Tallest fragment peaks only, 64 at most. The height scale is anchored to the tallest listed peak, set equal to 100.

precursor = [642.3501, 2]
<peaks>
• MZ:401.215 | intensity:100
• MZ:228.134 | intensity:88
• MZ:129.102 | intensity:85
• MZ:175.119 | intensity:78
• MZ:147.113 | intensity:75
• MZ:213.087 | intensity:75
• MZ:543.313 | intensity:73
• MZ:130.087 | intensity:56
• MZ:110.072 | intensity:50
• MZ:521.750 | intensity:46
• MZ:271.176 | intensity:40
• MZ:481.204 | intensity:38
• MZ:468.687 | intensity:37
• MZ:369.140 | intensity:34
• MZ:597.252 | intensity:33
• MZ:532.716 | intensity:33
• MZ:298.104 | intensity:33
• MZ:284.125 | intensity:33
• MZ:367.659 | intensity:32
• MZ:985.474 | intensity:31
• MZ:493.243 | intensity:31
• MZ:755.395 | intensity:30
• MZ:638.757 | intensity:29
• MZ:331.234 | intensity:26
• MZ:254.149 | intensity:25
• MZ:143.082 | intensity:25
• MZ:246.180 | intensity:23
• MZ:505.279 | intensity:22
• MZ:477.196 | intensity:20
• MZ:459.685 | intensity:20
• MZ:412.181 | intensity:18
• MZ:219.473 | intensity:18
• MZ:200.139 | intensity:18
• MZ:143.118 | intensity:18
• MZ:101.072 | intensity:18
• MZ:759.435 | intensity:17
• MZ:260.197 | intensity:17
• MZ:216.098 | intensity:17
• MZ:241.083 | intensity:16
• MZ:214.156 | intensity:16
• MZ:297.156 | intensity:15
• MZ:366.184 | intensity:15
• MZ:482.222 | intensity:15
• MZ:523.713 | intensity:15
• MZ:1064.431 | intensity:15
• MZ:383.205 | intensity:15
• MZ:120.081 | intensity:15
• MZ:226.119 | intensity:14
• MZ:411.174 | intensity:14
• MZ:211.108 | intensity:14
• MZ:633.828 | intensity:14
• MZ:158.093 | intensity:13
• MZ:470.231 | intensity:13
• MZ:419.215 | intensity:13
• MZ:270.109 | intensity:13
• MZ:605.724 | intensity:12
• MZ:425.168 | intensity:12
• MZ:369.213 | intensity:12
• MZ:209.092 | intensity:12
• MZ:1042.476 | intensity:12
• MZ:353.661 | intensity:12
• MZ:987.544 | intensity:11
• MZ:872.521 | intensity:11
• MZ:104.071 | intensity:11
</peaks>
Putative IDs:
* KN(-nh3)ADLNAQTVVK 60%
* something unlisted 40%
Observed mass: 1282.686 Da
Ion assignments: 129.102 = y1-H2O, 147.113 = y1, 130.087 = y1-NH3, 246.180 = y2, 412.181 = b4, 101.072 = imm Q, 759.435 = y7, 297.156 = b3, 226.119 = b2, 470.231 = b9 2+, 209.092 = b2-NH3, 987.544 = y9, 872.521 = y8

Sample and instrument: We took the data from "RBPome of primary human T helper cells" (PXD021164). The analysed material came from Homo sapiens. Sample details: material: CD4+ T helper cells (TH0 culture); treatment: UV crosslinking; extract: oligo-dT RNA interactome capture eluate, RNase treated. The proteins were cleaved with trypsin. MS/MS on Q Exactive HF, fragmentation by HCD.